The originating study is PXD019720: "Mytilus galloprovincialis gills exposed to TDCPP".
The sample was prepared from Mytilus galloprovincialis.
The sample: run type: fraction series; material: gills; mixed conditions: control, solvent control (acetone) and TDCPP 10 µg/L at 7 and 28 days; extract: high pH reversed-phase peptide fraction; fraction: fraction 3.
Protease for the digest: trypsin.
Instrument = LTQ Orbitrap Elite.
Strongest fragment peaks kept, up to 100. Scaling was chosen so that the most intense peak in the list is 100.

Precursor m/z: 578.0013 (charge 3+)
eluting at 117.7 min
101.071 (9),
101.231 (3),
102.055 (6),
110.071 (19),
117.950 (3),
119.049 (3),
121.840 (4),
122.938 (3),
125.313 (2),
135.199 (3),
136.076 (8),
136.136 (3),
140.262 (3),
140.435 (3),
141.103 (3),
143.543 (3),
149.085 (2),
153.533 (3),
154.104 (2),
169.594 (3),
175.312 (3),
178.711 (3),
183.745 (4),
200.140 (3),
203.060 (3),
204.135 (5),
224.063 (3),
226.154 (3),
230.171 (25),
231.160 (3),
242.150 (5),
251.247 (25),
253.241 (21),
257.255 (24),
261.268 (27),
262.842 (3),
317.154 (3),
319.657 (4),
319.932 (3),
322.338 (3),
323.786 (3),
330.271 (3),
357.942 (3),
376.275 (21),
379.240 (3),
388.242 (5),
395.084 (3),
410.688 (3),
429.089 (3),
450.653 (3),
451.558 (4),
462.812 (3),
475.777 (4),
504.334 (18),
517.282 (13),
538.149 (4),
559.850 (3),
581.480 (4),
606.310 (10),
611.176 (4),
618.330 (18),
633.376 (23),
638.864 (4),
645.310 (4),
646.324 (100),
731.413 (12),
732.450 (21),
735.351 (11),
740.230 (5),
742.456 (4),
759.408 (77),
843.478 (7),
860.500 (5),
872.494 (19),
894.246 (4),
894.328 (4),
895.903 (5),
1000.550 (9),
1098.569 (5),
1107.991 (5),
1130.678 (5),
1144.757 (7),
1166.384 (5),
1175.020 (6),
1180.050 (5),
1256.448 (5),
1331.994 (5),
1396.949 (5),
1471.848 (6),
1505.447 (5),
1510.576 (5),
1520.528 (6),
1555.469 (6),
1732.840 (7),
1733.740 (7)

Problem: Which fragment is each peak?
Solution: 376.28 = y_1 +K(tmt) | 504.33 = y_2 +Q | 633.38 = y_3 +E | 732.45 = y_4 +V | 860.50 = y_5 +Q | 388.24 = b_2 +(tmt)-AS | 517.28 = b_3 +E | 646.32 = b_4 +E | 759.41 = b_5 +I | 872.49 = b_6 +L | 1000.55 = b_7 +Q | 843.48 = y_5-NH3 | 618.33 = a_4 | 731.41 = a_5 | 101.07 = imm Q | 102.06 = imm E | 230.17 = tag ion

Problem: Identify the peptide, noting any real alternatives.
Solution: (tmt)-ASEEILQVEQK(tmt) (very strong, 99%)

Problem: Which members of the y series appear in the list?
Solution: y1, y2, y3, y4 and y5.

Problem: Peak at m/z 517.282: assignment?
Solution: What appears at m/z 517.282 is b_3, namely the first 3 residues (ASE), charge 1+.

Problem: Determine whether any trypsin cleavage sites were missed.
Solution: No.